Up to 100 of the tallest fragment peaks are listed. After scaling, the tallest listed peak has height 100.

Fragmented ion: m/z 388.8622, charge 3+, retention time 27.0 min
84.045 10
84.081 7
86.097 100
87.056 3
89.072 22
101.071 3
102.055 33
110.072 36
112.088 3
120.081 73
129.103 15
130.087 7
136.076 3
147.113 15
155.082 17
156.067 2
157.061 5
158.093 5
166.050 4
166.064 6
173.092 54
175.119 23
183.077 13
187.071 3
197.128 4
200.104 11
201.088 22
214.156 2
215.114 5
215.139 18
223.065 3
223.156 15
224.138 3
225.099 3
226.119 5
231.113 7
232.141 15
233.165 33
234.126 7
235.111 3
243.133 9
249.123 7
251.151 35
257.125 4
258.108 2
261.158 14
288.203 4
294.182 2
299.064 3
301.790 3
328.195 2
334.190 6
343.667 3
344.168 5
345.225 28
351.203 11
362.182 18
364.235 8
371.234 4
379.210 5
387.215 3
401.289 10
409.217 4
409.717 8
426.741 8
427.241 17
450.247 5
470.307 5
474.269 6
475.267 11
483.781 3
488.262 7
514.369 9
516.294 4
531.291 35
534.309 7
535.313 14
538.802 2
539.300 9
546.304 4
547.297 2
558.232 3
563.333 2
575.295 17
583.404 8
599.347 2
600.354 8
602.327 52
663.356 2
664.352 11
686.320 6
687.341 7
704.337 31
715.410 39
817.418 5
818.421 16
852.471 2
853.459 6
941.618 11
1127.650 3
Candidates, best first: {"AEFLESHGFK": 0.98}
Elemental formula: C54H77N13O16 | Calculated monoisotopic mass: 1163.5611 Da | Error: +3.1 ppm | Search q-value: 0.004 | Observed mass: 1163.565 Da
Annotated peaks: y1 = 147.113; y2 = 294.182; y3 = 351.203; y4 = 488.262; y5 = 575.295; y6 = 704.337; y7 = 817.418; y7++ = 409.217; b2 = 201.088; y1-H2O = 129.103; y1-NH3 = 130.087; y6-H2O++ = 343.667; b2-H2O = 183.077; a2 = 173.092; imm. E-H2O = 84.045; imm. K-NH3 = 84.081; imm. L/I = 86.097; imm. E = 102.055; imm. H = 110.072; imm. F = 120.081

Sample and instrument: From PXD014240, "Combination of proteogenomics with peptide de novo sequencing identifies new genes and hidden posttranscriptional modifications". Sample: Sordaria macrospora. Sample details: strain: R19027 (wild type); genotype: wild type; genome: PRJNA391581; material: mycelium; time: 7 days; medium: BMM liquid medium; method: trypsin digestion, pH 8. Digestion: trypsin.